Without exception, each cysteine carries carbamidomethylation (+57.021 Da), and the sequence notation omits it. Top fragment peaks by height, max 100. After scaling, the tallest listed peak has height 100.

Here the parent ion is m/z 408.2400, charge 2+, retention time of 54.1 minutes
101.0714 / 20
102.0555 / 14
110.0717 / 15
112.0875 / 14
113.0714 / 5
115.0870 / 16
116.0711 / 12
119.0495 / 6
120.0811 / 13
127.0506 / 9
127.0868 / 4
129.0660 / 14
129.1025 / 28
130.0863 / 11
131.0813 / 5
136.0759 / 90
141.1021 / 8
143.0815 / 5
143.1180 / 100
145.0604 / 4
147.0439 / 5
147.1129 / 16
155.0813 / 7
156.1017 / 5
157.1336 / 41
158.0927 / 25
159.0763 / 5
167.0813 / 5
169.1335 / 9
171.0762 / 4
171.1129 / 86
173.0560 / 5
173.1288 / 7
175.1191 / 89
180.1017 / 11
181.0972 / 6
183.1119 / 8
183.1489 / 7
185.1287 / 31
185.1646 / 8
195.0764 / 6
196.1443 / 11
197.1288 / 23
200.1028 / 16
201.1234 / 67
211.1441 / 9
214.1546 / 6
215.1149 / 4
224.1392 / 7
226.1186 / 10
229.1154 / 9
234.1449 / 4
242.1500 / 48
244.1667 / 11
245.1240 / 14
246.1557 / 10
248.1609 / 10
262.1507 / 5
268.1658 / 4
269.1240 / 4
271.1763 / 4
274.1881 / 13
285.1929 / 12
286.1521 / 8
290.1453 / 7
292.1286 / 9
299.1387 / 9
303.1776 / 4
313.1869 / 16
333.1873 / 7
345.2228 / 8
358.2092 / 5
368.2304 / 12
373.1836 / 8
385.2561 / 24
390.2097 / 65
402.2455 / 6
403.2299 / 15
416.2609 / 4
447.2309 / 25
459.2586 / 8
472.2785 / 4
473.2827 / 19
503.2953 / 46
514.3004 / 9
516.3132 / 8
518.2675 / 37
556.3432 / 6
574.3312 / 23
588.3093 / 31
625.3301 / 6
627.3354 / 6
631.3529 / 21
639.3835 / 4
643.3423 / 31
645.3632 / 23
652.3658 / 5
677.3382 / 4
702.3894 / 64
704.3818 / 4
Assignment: LGAALGASR [0.75] or LGAAIGASR [0.20]
Assignments, assuming the first:
143.1180 a2
175.1191 y1
171.1129 b2
390.2097 y4
702.3894 y8
242.1500 b3
503.2953 y5
158.0927 y1-NH3
645.3632 y7
574.3312 y6
313.1869 b4
200.1028 GAA internal
245.1240 y2-NH3
112.0875 R-NH3 immonium
285.1929 a4
373.1836 y4-NH3
333.1873 y3
224.1392 b3-H2O
214.1546 a3
262.1507 y2

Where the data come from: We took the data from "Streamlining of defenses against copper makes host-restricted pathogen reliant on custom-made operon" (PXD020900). The sample under study is from Bordetella bronchiseptica. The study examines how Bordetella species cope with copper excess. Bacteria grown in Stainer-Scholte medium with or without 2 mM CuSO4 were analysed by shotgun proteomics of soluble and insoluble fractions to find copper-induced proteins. Conditions of this sample: material: cells; medium: Stainer-Scholte medium. Proteolysis: trypsin. Spectra from Q Exactive.